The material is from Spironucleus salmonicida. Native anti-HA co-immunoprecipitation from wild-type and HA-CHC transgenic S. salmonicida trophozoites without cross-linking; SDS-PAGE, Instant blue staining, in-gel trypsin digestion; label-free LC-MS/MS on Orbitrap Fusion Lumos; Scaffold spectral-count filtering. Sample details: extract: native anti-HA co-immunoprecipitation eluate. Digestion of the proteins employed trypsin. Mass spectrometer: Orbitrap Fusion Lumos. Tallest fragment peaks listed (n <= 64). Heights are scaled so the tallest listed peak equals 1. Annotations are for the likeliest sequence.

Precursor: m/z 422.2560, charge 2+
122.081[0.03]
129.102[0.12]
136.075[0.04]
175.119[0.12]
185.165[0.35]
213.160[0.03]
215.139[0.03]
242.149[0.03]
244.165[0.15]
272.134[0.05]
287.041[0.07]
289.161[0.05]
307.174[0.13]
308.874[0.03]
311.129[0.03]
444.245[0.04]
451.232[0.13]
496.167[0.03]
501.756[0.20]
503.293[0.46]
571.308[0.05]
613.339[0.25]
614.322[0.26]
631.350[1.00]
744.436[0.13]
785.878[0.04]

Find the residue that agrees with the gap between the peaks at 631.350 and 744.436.
A gap of 113.086 fits leucine or isoleucine (L/I), residue mass 113.084.

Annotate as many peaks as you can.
{"175.119": "y1 +R", "289.161": "y2 +N", "503.293": "y4 +TL", "631.350": "y5 +Q", "744.436": "y6 +I", "213.160": "b2 +VI", "272.134": "y2-17", "613.339": "y5-18", "614.322": "y5-17", "307.174": "y5-18(2+)", "185.165": "a2", "215.139": "TL internal", "242.149": "IQ internal"}

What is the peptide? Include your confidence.
VIQTLNR
Confidence in the match: secure, 99%

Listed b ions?
b2.

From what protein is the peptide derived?
Uncharacterized protein (SS50377_25606, A0A9P8LNL7), residues 1125 to 1131; it is shared, with other genes numbering 1.

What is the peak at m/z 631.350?
The ion y5 gives the peak at m/z 631.350; it corresponds to the last 5 residues (QTLNR), charge 1+.